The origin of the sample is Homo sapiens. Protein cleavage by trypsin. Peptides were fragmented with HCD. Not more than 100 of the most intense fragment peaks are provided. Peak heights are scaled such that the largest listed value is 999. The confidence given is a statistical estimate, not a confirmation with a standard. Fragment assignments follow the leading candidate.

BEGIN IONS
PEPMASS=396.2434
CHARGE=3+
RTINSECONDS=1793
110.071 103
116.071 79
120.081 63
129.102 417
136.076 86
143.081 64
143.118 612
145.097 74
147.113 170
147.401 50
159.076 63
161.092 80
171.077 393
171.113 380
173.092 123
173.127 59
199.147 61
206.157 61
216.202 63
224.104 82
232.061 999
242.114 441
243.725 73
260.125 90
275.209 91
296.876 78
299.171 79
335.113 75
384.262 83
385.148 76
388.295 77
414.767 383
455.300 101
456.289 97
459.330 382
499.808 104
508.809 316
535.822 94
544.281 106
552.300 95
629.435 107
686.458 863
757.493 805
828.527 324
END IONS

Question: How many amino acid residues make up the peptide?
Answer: 13 amino acid residues.

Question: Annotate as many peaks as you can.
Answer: y1 +K = 147.113 | y2 +K = 275.209 | y3 +L = 388.295 | y4 +A = 459.330 | y6 +GI = 629.435 | y7 +G = 686.458 | y8 +A = 757.493 | y9 +A = 828.527 | y9^2+ = 414.767 | y11^2+ +ST = 508.809 | b2 +VA = 171.113 | y1-H2O = 129.102 | y10-H2O^2+ = 456.289 | y11-H2O^2+ = 499.808 | a2 = 143.118 | internal-AA = 143.081 | internal-TA-CO = 145.097 | internal-AS = 159.076 | internal-TA = 173.092 | internal-AST-H2O = 242.114 | internal-AST = 260.125 | internal-AGGI = 299.171

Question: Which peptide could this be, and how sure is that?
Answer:
#1 VASTAAGGIALKK (near certain)

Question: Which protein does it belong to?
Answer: Protein broad-minded (TBC1D32, Q96NH3), residues 735 to 747.

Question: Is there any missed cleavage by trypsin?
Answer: Number missed: 1, directly after K12.